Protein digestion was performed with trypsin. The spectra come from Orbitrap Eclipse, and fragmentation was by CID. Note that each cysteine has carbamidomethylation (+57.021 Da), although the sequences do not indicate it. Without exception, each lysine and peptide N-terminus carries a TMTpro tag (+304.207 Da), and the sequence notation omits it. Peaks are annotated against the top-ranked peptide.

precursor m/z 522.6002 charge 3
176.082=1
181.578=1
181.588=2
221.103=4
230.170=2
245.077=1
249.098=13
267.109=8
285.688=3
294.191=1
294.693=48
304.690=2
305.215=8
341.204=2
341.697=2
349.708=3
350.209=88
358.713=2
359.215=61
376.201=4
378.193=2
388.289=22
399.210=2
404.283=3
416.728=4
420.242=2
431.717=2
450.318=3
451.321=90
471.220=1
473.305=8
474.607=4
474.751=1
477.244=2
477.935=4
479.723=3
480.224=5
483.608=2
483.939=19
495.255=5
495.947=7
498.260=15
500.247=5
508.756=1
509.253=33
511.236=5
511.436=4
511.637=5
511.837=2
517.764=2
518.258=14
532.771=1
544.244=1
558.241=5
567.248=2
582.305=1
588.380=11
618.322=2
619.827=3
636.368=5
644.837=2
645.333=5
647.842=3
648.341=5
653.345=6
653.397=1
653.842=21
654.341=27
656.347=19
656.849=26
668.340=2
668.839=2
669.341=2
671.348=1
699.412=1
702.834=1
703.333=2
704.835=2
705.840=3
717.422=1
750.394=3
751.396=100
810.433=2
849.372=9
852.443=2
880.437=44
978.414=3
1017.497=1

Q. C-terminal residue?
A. K, lysine.

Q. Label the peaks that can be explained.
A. y1 451.321, y2 588.380, y2++ 294.693, y3 717.422, y3++ 359.215, y4++ 416.728, y5++ 498.260, b1 404.283, b4 849.372, b5 978.414, b6++ 558.241, y3-H2O 699.412, y3-H2O++ 350.209, y6-H3PO4++ 532.771, b2-H3PO4 473.305, b3-H3PO4 636.368, b4-H3PO4 751.396, b5-H3PO4 880.437, b6-H3PO4 1017.497, b6-H3PO4++ 509.253, DE internal 245.077, EH-H2O internal 249.098, EH internal 267.109, intact tag 305.215

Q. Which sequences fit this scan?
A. VS[+79.9663]YDEHK
Reliability: 99%
Could also be: none

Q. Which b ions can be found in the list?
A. b1, b4, b5 and b6.

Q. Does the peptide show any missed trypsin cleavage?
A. None present.

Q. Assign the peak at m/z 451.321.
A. Ion: y1. m/z: 451.321. Corresponds to the last residue (K), charge 1+.

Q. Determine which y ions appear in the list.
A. y1, y2, y3, y4 and y5.